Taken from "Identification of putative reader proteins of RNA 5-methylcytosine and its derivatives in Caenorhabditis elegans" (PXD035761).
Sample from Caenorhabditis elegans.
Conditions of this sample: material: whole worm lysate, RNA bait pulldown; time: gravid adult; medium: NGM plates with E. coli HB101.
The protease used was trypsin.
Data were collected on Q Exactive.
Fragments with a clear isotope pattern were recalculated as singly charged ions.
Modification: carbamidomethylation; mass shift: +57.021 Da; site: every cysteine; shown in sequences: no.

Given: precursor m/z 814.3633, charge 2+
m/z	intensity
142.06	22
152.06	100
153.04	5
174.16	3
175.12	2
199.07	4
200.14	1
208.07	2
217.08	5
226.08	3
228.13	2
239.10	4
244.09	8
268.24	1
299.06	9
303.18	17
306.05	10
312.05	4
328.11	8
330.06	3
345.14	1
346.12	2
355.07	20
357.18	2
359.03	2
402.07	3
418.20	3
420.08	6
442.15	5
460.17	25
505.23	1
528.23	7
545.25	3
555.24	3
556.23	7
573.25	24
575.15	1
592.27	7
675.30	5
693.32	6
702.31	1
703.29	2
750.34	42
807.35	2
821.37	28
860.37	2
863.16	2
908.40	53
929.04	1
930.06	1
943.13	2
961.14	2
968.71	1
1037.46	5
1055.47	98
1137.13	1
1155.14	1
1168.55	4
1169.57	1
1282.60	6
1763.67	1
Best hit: DTENIFSAGTSSN[+0.9840]GAR
ID confidence: confident, 99%
PTMs: deamidation on N13
Theoretical neutral mass: 1626.7122 Da
Share of listed intensity explained: 63%
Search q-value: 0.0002
Protein match: Putative N(4)-(beta-N-acetylglucosaminyl)-L-asparaginase (R04B3.2, Q21697)
Precursor neutral mass: 1626.712 Da
Fragment assignments: 175.12: y1, 199.07: b2-H2O, 200.14: internal NI-CO, 217.08: b2, 226.08: internal EN-H2O, 228.13: internal NI, 244.09: internal EN, 303.18: y3, 328.11: b3-H2O, 345.14: internal TEN, 346.12: b3, 357.18: internal ENI, 418.20: y4, 460.17: b4, 505.23: y5, 545.25: a5, 555.24: b5-H2O, 556.23: b5-NH3, 573.25: b5, 592.27: y6, 693.32: y7, 702.31: b6-H2O, 703.29: b6-NH3, 750.34: y8, 807.35: b7, 821.37: y9, 860.37: b8-H2O, 908.40: y10, 1037.46: y11-H2O, 1055.47: y11, 1168.55: y12, 1282.60: y13